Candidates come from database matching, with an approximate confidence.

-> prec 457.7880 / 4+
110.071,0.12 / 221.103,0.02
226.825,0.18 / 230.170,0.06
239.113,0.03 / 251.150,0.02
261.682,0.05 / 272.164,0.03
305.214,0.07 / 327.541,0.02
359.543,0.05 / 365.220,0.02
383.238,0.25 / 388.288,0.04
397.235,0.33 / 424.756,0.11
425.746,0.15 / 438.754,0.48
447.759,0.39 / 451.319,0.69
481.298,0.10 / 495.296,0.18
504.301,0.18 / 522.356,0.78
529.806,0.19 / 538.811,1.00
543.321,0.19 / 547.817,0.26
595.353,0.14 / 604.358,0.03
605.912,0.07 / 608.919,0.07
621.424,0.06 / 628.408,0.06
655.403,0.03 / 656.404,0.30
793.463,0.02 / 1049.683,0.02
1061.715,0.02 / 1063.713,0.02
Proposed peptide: [TMTpro]-THLHTLSLVAK[TMTpro] (prob. 0.99)
Modified residues: a TMTpro tag on the N-terminus and a TMTpro tag on K11 | Error: +0.1 ppm | Explained intensity: 80% | Bond coverage: 9 of 10 | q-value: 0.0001
Ion assignments:
110.071	imm(H)
221.103	HT-H2O internal
239.113	HT internal
251.150	HL internal
261.682	y2 2+
272.164	b2 2+
305.214	tag ion
397.235	b4 2+
438.754	b5-H2O 2+
447.759	b5 2+
451.319	y1
495.296	b6-H2O 2+
504.301	b6 2+
522.356	y2
538.811	b7-H2O 2+
543.321	b2
547.817	b7 2+
595.353	b8-H2O 2+
604.358	b8 2+
621.424	y3
628.408	a3
656.404	b3
793.463	b4

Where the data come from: Digestion was done with trypsin. Instrument: Orbitrap Fusion Lumos.